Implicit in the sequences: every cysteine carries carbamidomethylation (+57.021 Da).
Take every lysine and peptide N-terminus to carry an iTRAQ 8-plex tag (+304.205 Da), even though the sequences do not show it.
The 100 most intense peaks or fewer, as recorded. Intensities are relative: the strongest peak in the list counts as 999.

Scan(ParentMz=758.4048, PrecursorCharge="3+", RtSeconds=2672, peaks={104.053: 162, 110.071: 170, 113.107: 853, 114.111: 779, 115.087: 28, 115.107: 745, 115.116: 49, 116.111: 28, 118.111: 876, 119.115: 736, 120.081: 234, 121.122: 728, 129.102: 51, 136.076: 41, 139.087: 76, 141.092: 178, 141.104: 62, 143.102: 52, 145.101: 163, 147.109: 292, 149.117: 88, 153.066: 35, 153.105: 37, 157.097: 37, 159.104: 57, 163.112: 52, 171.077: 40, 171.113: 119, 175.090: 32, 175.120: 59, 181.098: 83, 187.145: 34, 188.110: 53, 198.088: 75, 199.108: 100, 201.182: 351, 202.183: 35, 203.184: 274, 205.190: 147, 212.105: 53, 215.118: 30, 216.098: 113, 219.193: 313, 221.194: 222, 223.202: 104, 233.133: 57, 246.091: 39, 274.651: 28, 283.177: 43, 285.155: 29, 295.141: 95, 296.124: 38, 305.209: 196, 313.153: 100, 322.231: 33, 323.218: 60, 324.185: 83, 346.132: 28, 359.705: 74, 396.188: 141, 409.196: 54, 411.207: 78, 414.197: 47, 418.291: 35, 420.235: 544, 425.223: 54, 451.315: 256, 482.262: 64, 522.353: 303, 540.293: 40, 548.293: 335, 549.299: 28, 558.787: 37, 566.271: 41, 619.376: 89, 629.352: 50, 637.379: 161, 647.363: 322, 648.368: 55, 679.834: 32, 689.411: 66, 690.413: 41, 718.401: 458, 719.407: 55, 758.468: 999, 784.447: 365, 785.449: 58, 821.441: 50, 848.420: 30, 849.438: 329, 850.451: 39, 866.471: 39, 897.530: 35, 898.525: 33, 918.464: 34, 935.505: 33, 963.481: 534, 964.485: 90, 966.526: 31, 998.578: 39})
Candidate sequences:
1. N[+0.9840]QVAMNPTNTIFDAK: confident
Modified residues: deamidation on N1; Elemental formula: C85[13C]14H161N25[15N]2O31S; Cleavages seen: 12 of 14; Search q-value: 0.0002
Fragment ions: reporter at 118.111, reporter at 113.107, reporter at 114.111, reporter at 115.107, reporter at 119.115, reporter at 121.122, b1 at 420.235, b6 at 963.481, b4 at 718.401, y4 at 784.447, b2 at 548.293, b5 at 849.438, b3 at 647.363, y2 at 522.353, y1 at 451.315, intact tag at 305.209, imm(M) at 104.053, y3 at 637.379, int(VA) at 171.113, int(TN) at 216.098, int(PT) at 199.108, b6 M+1 at 964.485, int(PT-18) at 181.098, int(TN-18) at 198.088, y4 M+1 at 785.449, b4 M+1 at 719.407, b3 M+1 at 648.368, b3-18 at 629.352, a5 at 821.441, reporter at 115.116, int(PTNT) at 414.197, int(MN) at 246.091, y6 at 998.578, y5 at 897.530, y5 M+1 at 898.525, b2 M+1 at 549.299, reporter at 116.111

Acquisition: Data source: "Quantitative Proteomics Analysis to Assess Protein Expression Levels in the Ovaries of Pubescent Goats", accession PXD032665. The sample is from Capra hircus. Sample conditions: strain: Anhui white goat; material: ovary; itraq mix: prepubertal and pubertal ovaries. Enzyme used for proteolysis: trypsin. The instrument was Q Exactive HF.